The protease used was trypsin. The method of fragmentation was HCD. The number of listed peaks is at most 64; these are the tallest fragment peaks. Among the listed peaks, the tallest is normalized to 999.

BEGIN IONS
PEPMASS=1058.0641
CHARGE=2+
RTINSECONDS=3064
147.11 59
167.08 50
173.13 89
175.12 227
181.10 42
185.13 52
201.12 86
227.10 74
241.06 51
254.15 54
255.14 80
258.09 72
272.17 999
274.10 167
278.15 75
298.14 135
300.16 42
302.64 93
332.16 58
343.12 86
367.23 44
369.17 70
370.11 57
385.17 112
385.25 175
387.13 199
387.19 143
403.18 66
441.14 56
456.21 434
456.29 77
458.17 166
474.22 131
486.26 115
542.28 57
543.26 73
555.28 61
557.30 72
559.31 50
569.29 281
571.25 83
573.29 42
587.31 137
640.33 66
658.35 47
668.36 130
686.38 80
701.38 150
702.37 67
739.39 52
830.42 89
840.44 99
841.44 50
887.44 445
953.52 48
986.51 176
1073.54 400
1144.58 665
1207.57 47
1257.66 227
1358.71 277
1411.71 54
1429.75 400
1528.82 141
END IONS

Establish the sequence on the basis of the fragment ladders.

The precursor has m/z 1058.0641 and charge 2+, which gives a neutral mass of 2114.114 Da.

y ladder (C-terminus first), start = water + proton (19.018):
y1 175.12: +156.10 = R
y2 272.17: +97.05 = P
y3 385.25: +113.08 = L/I
y4 456.29: +71.04 = A
y6 701.38: +245.09 = a gap that may be M + N (this step gives no order)
y7 830.42: +129.04 = E
y8 887.44: +57.02 = G
y9 986.51: +99.07 = V
y10 1073.54: +87.03 = S
y11 1144.58: +71.04 = A
y12 1257.66: +113.08 = L/I
y13 1358.71: +101.05 = T
y14 1429.75: +71.04 = A
y15 1528.82: +99.07 = V
Remainder from the last y ion to MH+: 586.30 = a gap that this step does not resolve

For the b series, read from the N-terminus and start from a proton (1.007):
b2 201.12: +200.11 = a gap that may be L/I + S, or T + V (this step gives no order)
b4 403.18: +202.06 = a gap that may be A + M, or D + S (this step gives no order)
b5 474.22: +71.04 = A
b6 587.31: +113.09 = L/I

The steps fix (200.11 Da)(202.06 Da)ALVATLASVGE(245.09 Da)ALPR, where a mass stands for residues that they leave open. I and L are not distinguished.

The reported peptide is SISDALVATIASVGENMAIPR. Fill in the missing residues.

Gap 200.11 -> SI (200.116)
Gap 202.06 -> SD (202.059)
Gap 245.09 -> NM (245.083)
Total: 2114.104 Da calculated, 2114.114 Da from the precursor.

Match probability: 0.99
What each peak is: 272.17 is y2, 1144.58 is y11, 887.44 is y8, 456.21 is b5-H2O, 1429.75 is y14, 1073.54 is y10, 569.29 is b6-H2O, 1358.71 is y13, 1257.66 is y12, 175.12 is y1, 986.51 is y9, 385.25 is y3, 274.10 is int SDA, 701.38 is y6, 387.19 is int ISDA, 1528.82 is y15, 587.31 is b6, 474.22 is b5, 668.36 is b7-H2O, 385.17 is b4-H2O, 840.44 is b9-H2O, 830.42 is y7, 173.13 is a2, 201.12 is b2, 255.14 is y2-NH3, 456.29 is y4, 403.18 is b4, 185.13 is int AL, 559.31 is a6, 953.52 is b10-H2O, 300.16 is int DAL